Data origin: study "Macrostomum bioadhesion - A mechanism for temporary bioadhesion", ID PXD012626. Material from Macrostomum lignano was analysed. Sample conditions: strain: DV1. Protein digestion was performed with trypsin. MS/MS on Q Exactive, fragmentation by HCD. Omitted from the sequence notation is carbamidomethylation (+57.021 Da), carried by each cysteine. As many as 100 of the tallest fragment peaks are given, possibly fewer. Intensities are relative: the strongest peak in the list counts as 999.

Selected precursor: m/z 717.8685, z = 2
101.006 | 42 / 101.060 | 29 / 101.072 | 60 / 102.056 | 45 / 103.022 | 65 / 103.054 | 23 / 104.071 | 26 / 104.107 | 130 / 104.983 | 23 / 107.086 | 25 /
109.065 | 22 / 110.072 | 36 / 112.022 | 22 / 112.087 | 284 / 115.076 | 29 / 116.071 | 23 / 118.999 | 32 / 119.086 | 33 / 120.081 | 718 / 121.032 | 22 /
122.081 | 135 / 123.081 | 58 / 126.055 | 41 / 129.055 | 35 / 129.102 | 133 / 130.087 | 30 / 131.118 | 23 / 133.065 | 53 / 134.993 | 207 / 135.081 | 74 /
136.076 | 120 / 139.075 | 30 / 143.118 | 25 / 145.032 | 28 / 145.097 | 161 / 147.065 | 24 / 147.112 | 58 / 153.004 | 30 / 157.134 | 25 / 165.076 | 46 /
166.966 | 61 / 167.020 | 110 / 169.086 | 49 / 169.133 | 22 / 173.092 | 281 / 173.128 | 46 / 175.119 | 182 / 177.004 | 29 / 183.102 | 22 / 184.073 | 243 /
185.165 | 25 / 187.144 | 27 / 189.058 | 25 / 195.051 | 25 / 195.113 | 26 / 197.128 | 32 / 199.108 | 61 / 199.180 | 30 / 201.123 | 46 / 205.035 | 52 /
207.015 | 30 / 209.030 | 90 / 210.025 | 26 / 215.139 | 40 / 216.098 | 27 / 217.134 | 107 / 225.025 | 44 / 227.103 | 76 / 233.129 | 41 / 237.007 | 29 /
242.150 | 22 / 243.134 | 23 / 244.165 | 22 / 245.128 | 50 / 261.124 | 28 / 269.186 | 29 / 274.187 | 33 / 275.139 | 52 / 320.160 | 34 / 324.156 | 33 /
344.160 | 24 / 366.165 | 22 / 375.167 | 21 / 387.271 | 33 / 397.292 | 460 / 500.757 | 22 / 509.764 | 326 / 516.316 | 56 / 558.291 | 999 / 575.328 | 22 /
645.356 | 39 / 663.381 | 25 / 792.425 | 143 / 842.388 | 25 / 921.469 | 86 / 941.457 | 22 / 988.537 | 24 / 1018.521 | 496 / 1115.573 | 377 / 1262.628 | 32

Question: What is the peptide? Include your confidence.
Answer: TAFPPEFEELVR (confidence 99%)

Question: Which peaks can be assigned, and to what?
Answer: 558.291: y9++; 120.081: imm. F; 1018.521: y8; 1115.573: y9; 509.764: y8++; 112.087: imm. R-NH3; 173.092: b2; 175.119: y1; 145.097: a2; 792.425: y6; 217.134: int. FP-CO; 921.469: y7; 227.103: int. PE; 199.108: int. PE-CO; 516.316: y4; 245.128: int. FP; 102.056: imm. E; 215.139: int. EL-CO; 645.356: y5; 320.160: b3; 387.271: y3; 274.187: y2; 324.156: int. PPE; 195.113: int. PP; 243.134: int. EL; 500.757: y8-H2O++

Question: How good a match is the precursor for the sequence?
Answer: Using the theoretical m/z of 717.8668, one obtains an error of +2.3 ppm.

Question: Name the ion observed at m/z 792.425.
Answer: The identity of the m/z 792.425 peak is y6: the last 6 residues (FEELVR), charge 1+.

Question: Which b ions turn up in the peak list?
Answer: b2 and b3.